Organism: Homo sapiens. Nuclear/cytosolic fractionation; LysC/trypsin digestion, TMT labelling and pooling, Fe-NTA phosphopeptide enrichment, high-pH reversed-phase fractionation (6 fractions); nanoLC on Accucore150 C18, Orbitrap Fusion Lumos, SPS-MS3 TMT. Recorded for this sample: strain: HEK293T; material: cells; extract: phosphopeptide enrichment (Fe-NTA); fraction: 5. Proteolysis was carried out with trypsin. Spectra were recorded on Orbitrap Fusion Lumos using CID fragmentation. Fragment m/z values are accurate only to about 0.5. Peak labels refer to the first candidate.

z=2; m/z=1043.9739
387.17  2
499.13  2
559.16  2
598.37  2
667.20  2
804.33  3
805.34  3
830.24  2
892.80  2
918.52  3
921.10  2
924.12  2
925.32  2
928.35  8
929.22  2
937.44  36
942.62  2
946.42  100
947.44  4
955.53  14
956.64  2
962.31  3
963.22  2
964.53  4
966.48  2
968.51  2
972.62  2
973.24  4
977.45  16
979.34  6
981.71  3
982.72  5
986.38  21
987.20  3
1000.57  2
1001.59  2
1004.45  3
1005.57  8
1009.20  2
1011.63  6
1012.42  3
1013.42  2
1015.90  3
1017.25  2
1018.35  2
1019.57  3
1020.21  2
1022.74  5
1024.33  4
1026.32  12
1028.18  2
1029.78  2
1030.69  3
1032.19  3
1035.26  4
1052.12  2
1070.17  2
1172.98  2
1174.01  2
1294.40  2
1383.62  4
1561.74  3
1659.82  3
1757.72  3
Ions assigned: y3 +PDR (387.17), y5 +AT (559.16), y8 +SSA (804.33), y10 +SI (1004.45), y15 (1659.82), b4 (598.37), b6 +S[Phospho]T[Phospho] (946.42), y10-H2O (986.38), y15-H3PO4 (1561.74), b6-H2O (928.35), a6 (918.52), b6-H2O M+1 (929.22), b6 M+1 (947.44), y10-H2O M+1 (987.20)
Best hit: [TMT6plex]-TPVAS[Phospho]T[Phospho]HSISSAATPDR (confidence 55%) / [TMT6plex]-TPVAS[Phospho]THS[Phospho]ISSAATPDR (confidence 15%) / other (confidence 30%)
These differ only in where the modification sits.